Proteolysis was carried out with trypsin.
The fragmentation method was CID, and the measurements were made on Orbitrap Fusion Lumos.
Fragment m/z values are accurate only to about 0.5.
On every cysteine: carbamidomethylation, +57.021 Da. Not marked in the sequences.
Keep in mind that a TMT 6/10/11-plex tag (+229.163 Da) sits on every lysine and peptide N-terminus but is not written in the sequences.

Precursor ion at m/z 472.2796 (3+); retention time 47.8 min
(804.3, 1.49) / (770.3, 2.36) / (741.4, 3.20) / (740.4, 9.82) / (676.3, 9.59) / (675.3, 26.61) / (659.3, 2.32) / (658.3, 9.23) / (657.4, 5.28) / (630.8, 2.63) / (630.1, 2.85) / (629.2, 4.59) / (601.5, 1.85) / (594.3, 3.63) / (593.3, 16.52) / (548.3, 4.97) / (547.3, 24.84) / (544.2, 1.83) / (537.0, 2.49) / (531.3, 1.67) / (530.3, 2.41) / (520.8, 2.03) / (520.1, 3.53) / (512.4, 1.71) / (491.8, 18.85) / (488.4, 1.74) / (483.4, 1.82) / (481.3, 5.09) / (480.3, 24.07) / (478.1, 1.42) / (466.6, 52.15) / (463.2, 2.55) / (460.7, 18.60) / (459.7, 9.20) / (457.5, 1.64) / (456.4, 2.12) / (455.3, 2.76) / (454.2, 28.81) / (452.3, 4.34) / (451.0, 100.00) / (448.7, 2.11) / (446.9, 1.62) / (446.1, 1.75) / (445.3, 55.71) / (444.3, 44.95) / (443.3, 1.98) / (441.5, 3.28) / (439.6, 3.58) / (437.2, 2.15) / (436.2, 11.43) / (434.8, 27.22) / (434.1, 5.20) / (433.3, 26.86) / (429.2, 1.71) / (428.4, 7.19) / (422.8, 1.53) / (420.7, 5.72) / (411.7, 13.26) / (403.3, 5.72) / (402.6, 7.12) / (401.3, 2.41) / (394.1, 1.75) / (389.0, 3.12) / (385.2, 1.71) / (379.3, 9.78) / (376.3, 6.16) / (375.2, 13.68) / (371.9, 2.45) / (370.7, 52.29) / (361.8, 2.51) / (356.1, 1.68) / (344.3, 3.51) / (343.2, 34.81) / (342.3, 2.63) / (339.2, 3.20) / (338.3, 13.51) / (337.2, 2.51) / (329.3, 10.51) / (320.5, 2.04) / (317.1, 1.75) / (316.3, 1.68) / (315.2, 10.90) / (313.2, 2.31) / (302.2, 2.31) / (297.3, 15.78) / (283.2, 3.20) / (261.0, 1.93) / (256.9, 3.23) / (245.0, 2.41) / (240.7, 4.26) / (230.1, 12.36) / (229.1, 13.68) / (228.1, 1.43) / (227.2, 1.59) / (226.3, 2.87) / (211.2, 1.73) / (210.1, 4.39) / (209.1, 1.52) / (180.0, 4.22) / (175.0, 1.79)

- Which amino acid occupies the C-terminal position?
  Lysine [K].

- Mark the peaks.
  * 433.3 = y2 +GK
* 547.3 = y3 +N
* 675.3 = y4 +Q
* 338.3 = y4^2
* 411.7 = y5^2 +M[Oxidation]
* 343.2 = b1 +I
* 480.3 = b2 +H
* 593.3 = b3 +L
* 297.3 = b3^2
* 740.4 = b4 +M[Oxidation]
* 370.7 = b4^2
* 434.8 = b5^2 +Q
* 491.8 = b6^2 +N
* 530.3 = y3-NH3
* 658.3 = y4-NH3
* 315.2 = a1
* 452.3 = a2
* 466.6 = p-H2O^3
* 434.1 = y2 M+1
* 481.3 = b2 M+1
* 548.3 = y3 M+1
* 594.3 = b3 M+1
* 659.3 = y4-NH3 M+1
* 676.3 = y4 M+1
* 741.4 = b4 M+1

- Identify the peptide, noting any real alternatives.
  1) IHLM[Oxidation]QNGK - 0.99